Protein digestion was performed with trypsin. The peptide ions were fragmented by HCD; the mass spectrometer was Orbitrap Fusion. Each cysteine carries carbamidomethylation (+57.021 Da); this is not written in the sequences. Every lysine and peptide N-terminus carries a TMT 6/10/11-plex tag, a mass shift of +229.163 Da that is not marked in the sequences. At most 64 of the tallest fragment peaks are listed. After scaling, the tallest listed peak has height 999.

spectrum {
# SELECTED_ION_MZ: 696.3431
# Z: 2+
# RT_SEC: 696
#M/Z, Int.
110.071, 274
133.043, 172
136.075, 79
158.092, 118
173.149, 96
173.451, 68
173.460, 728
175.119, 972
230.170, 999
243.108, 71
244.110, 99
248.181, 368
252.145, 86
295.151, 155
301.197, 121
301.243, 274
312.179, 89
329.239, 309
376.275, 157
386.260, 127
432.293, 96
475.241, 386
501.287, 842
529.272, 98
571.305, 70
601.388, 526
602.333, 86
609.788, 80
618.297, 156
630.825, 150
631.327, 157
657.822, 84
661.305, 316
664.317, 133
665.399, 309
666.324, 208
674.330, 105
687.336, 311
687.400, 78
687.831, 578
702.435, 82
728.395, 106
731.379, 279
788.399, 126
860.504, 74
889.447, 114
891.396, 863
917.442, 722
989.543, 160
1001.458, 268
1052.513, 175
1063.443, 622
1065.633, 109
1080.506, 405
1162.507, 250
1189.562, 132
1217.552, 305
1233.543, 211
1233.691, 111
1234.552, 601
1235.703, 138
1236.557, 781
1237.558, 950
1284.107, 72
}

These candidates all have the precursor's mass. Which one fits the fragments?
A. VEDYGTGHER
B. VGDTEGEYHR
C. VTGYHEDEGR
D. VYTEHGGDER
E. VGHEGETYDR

Answer: B, VGDTEGEYHR. The matched b and y ions number 4 for A, 14 for B, 4 for C, 4 for D and 5 for E.

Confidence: very high
Fragment assignments: 175.119 is y1, 312.179 is y2, 475.241 is y3, 661.305 is y5, 891.396 is y7, 1063.443 is y9, 329.239 is b1, 386.260 is b2, 501.287 is b3, 602.333 is b4, 731.379 is b5, 788.399 is b6, 917.442 is b7, 1080.506 is b8, 158.092 is y1-NH3, 295.151 is y2-NH3, 301.243 is a1, 889.447 is a7, 1052.513 is a8, 687.336 is p-H2O^2+, 687.831 is p-NH3^2+, 110.071 is H immonium, 136.075 is Y immonium, 230.170 is cleaved tag